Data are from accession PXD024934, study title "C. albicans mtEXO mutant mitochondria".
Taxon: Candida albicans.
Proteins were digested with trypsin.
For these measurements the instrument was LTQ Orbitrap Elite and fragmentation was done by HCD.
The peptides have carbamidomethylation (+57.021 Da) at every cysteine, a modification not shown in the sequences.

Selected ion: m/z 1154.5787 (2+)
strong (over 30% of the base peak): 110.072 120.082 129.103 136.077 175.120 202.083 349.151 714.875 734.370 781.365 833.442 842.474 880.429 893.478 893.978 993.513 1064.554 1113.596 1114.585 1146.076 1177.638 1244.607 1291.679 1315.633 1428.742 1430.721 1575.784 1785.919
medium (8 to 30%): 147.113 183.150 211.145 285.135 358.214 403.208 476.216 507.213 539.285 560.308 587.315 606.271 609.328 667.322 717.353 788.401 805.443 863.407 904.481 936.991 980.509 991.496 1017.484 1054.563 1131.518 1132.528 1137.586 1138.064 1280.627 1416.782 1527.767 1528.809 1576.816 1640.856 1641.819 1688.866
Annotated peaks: 175.12 (y_1 +R), 403.21 (y_4 +NGG), 667.32 (y_6 +TY), 781.37 (y_7 +N), 993.51 (y_9 +IV), 1064.55 (y_10 +A), 1177.64 (y_11 +L), 1291.68 (y_12 +N), 1575.78 (y_14 +FH), 788.40 (y_14++), 1688.87 (y_15 +L), 1785.92 (y_16 +P), 893.48 (y_16++), 936.99 (y_17++ +S), 980.51 (y_18++ +S), 202.08 (b_2 +SN), 349.15 (b_3 +F), 880.43 (b_8), 1017.48 (b_9 +H), 1131.52 (b_10 +N), 1244.61 (b_11 +L), 1315.63 (b_12 +A), 1428.74 (b_13 +I), 714.88 (b_13++), 1527.77 (b_14 +V), 1641.82 (b_15 +N), 863.41 (b_8-NH3), 1146.08 (precursor-NH3++), 183.15 (internal PL-CO), 211.15 (internal PL), 285.14 (internal FH), 358.21 (internal PLF), 110.07 (imm H), 120.08 (imm F), 136.08 (imm Y), 893.98 (y_16++ iso1), 1132.53 (b_10 iso1)
Best hit: SNFSSPLFHNLAIVNTYNGGR - almost certain
Mods: none
Calculated mass: 2307.1396 Da
Matched intensity: 68%
Bonds covered: 16 of 20
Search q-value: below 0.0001
Species: Candida albicans
Order taken from the database: S1-N2, T16-Y17, N18-G20